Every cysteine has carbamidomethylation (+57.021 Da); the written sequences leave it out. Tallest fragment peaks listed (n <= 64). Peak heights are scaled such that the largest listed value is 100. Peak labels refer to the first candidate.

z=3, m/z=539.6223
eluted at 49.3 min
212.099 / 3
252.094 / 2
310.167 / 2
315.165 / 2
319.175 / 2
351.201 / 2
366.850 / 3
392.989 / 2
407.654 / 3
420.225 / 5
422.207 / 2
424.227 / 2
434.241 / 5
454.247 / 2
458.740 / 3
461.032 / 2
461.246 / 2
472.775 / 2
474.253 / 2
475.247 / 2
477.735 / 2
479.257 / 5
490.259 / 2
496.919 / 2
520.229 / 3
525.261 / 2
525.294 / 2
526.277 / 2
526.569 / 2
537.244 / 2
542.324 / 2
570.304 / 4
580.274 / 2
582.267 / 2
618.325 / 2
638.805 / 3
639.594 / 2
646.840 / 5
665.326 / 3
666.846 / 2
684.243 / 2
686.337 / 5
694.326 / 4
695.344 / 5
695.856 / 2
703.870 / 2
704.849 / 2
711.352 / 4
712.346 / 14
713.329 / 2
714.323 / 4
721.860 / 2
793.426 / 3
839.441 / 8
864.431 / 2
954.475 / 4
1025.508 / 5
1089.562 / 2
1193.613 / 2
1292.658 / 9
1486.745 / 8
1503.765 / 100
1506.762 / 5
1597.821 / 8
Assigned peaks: 424.23 -> y3 | 525.26 -> y4 | 711.35 -> y5 | 839.44 -> y6 | 420.23 -> y6 2+ | 954.48 -> y7 | 477.74 -> y7 2+ | 1025.51 -> y8 | 618.33 -> y10 2+ | 1292.66 -> y11 | 646.84 -> y11 2+ | 703.87 -> y12 2+ | 1503.77 -> y13 | 479.26 -> b5 | 1193.61 -> b11 | 694.33 -> y5-NH3 | 695.34 -> y12-NH3 2+ | 1486.75 -> y13-NH3 | 461.25 -> b5-H2O | 315.17 -> internal ADK
Candidate peptides:
1. IPNGPIADKWTNYK	99%
Modified residues: none
Elemental formula: C75H113N19O21
Monoisotopic mass: 1615.8358 Da
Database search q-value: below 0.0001
Precursor neutral mass: 1615.845 Da

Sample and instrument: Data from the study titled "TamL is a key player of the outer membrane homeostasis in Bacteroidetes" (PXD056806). Sampled organism(s): Flavobacterium johnsoniae. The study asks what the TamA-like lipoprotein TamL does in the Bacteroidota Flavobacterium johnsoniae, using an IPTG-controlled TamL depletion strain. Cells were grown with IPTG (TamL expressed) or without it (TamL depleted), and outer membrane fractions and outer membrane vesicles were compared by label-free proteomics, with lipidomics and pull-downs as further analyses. Digestion of the proteins employed trypsin. MS/MS acquired on timsTOF Pro.